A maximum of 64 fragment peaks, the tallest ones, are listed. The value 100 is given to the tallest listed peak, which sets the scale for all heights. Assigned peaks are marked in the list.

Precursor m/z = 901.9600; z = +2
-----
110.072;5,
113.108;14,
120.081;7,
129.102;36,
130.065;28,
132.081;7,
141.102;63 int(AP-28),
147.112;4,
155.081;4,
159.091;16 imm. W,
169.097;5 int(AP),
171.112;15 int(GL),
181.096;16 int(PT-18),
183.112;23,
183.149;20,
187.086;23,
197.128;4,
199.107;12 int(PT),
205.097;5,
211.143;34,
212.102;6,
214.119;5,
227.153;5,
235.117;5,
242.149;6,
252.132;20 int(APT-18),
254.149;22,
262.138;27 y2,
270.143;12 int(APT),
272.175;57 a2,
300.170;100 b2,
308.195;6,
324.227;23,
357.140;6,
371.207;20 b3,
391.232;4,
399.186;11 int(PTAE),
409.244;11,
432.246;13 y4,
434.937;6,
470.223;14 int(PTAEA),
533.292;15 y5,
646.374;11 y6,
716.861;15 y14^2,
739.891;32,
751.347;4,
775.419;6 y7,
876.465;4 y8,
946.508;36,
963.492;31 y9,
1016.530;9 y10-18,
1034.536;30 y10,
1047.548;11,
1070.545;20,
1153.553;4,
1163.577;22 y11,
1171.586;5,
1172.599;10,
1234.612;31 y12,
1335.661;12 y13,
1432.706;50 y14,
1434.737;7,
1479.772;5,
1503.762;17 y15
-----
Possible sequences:
1. IWAPTAEASTELTGLKD (99%)
Monoisotopic mass: 1801.9098 Da | Precursor mass error: -2.4 ppm | Bonds covered: 13 of 16 | Source protein: DDB1- and CUL4-associated factor 8 (DCAF8, Q5TAQ9) | Taxon: Homo sapiens | Residues whose order the peaks leave open: I1-W2, G14-L15, K16-D17

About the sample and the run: The sample originates from Homo sapiens. Peptide fragmentation: HCD.